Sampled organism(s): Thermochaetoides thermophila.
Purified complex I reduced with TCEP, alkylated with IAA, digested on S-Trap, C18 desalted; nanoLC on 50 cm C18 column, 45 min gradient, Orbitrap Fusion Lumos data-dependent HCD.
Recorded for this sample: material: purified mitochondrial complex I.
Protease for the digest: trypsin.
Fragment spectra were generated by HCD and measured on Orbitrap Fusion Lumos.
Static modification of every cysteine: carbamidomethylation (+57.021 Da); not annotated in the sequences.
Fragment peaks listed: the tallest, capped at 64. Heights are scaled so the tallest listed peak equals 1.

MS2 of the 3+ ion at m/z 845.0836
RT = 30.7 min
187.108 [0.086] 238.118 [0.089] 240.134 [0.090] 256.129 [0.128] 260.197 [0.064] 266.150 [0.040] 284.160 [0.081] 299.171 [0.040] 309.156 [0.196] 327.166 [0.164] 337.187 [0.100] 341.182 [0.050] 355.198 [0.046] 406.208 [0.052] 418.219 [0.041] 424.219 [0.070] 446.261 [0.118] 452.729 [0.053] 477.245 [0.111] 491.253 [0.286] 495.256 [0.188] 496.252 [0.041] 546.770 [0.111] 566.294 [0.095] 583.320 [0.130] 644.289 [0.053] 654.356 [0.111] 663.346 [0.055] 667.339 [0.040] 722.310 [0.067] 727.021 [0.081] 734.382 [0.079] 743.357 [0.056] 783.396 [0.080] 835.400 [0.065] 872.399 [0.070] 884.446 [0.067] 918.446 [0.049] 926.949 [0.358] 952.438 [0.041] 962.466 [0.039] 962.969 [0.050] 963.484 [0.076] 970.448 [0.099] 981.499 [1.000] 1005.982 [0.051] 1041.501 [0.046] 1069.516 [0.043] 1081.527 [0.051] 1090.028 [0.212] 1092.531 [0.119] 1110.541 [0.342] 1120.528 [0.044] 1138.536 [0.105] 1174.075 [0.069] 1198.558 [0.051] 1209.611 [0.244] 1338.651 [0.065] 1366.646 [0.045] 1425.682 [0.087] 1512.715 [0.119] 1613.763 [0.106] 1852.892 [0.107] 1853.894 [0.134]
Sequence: SVPAPASAPAATSSEVEPTEAHGELK
Reliability: 99%
Modifications: none; Calculated mass: 2532.2344 Da; Share of listed intensity explained: 78%; Bonds covered: 20 of 25; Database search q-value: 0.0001; Protein match: Uncharacterized protein (CTHT_0003320, G0RZK9); Observed mass: 2532.229 Da; Residues the ladder does not order: S1-V2, P9-A11, G23-E24, L25-K26
Annotated peaks: b2 (187.108), int PAS-H2O (238.118), int APA (240.134), int PAS (256.129), y2 (260.197), b3-H2O (266.150), b3 (284.160), int APAS (327.166), b4-H2O (337.187), int PAAT (341.182), b4 (355.198), int PAPAS (424.219), y4 (446.261), y9 2+ (491.253), int PAPASA (495.256), y10-H2O 2+ (546.770), y5-NH3 (566.294), y5 (583.320), y6 (654.356), b8-H2O (663.346), y7 (783.396), y8 (884.446), y18 2+ (926.949), y19 2+ (962.466), y19 2+ M+1 (962.969), y9-H2O (963.484), y9 (981.499), y20 2+ (1005.982), y21 2+ (1041.501), y22 2+ (1090.028), y10-H2O (1092.531), y10 (1110.541), y24 2+ (1174.075), y11 (1209.611), y12 (1338.651), y13 (1425.682), y14 (1512.715), y15 (1613.763), y18 (1852.892), y18 M+1 (1853.894)